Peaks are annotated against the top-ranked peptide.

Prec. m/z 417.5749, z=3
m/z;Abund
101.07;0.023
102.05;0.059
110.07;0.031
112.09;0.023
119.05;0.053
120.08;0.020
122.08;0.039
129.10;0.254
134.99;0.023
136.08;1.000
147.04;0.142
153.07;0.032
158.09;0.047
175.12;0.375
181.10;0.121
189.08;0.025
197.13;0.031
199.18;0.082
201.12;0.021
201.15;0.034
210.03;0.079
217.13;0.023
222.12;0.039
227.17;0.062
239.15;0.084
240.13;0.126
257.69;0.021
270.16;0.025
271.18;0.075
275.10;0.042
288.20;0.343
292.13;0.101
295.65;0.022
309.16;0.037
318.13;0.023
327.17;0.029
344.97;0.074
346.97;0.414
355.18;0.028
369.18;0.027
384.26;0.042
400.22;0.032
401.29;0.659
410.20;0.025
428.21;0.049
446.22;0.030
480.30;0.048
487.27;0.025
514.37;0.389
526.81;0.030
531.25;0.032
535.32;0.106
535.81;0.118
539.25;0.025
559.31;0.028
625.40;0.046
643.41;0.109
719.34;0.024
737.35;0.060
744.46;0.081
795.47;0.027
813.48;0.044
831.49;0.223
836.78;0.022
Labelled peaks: y1 +R at 175.12, y2 +I at 288.20, y3 +L at 401.29, y3++ at 201.15, y4 +L at 514.37, y4++ at 257.69, y5 +E at 643.41, y6 +T at 744.46, y7 +S at 831.49, y8++ +K at 480.30, b2 +YQ at 292.13, b6 at 737.35, b6++ at 369.18, y1-NH3 at 158.09, y2-NH3 at 271.18, y3-NH3 at 384.26, y5-H2O at 625.40, y7-H2O at 813.48, y9-H2O++ at 535.32, y9-NH3++ at 535.81, b2-NH3 at 275.10, b5-H2O++ at 295.65, b6-H2O at 719.34, int. LL-CO at 199.18, int. LL at 227.17, int. STE at 318.13, int. KSTE at 446.22, immonium Q at 101.07, immonium E at 102.05, immonium R-NH3 at 112.09, immonium Y at 136.08
Suggested sequence: YQKSTELLIR
Estimated probability: 99%
Modified residues: none | Measured neutral mass: 1249.703 Da | Order taken from the database: Y1-Q2

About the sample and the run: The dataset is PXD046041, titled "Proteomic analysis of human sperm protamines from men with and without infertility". Species sampled: Homo sapiens. Recorded for this sample: material: sperm; extract: acid-extracted protamines, gel bands of protamine 1 and 2. The enzyme used for digestion was trypsin. The measurements were made on Orbitrap Fusion Lumos.